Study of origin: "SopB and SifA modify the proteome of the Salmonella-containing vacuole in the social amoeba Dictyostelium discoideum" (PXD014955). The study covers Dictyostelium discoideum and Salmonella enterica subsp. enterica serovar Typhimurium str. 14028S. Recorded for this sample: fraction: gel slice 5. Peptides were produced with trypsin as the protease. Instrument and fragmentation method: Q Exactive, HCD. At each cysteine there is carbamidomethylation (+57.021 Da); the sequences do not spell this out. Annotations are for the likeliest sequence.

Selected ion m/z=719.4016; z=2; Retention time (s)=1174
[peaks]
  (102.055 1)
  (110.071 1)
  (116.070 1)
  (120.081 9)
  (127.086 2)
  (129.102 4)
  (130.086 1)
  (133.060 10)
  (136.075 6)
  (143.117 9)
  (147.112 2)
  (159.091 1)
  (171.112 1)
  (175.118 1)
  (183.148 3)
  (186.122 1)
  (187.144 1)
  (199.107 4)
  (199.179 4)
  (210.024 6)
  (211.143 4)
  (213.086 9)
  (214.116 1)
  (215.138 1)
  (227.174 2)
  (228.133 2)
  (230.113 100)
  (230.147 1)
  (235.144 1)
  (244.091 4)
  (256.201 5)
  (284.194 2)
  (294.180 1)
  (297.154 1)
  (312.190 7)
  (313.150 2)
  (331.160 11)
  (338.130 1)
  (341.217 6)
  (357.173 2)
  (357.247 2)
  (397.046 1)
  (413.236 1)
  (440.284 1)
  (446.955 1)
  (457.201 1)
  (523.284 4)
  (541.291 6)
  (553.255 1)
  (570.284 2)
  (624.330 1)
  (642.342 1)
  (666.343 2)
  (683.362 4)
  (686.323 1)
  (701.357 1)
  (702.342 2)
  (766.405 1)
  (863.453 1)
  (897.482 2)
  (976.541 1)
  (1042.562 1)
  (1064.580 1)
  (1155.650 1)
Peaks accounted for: imm E 102.055, y1 133.060, internal TP-CO 171.112, internal PL-CO 183.148, internal NV-CO 186.122, internal LT-CO 187.144, internal TP 199.107, a2 199.179, internal PL 211.143, y2-NH3 213.086, internal NV 214.116, internal LT 215.138, b2 227.174, internal LN 228.133, y2 230.113, internal NE 244.091, internal LTP-H2O 294.180, internal LTP 312.190, y3-H2O 313.150, y3 331.160, b3 341.217, internal NEL 357.173, internal TPLT 413.236, b4 440.284, internal NVNE 457.201, y5-H2O 523.284, y5 541.291, y6-H2O 624.330, y6 642.342, b6-NH3 666.343, b6 683.362, b9-H2O 976.541
Ranking: {"LLNVNELTPLTPN": 0.99}
PTMs: none; Monoisotopic mass: 1436.7875 Da; Explained intensity: 73%; Backbone bonds with an ion: 9 of 12; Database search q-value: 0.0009; Protein: Eukaryotic translation initiation factor 2 subunit 3 (eif2s3, Q54XD8); Stretches of unproven order: N5-E6, P9-L10